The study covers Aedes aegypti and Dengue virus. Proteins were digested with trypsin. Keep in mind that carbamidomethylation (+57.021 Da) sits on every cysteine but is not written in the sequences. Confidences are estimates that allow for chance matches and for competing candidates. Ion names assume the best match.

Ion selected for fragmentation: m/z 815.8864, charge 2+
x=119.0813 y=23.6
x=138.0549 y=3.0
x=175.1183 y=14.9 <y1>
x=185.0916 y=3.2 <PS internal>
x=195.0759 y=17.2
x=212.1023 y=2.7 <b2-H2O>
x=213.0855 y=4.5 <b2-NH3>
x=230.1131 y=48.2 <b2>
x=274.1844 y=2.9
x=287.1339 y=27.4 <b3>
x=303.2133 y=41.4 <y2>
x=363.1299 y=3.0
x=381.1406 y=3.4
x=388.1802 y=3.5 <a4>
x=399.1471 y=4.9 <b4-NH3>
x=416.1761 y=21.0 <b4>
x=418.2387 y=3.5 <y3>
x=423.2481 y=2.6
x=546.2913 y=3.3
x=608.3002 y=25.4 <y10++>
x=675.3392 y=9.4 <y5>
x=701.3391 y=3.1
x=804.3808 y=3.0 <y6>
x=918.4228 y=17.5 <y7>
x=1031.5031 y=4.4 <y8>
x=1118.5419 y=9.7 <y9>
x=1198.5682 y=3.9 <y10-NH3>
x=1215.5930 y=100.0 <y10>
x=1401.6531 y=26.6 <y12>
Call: TQGEPSLNEEQDKR, probability 0.99
PTMs: none; Chemical formula: C65H107N21O28; Calculated monoisotopic mass: 1629.7594 Da; Matched intensity: 86%; Backbone bonds with an ion: 11 of 13; Neutral mass: 1629.758 Da; Cleavage: one end was not made by the enzyme; Order not shown by the fragments: T1-Q2, E10-Q11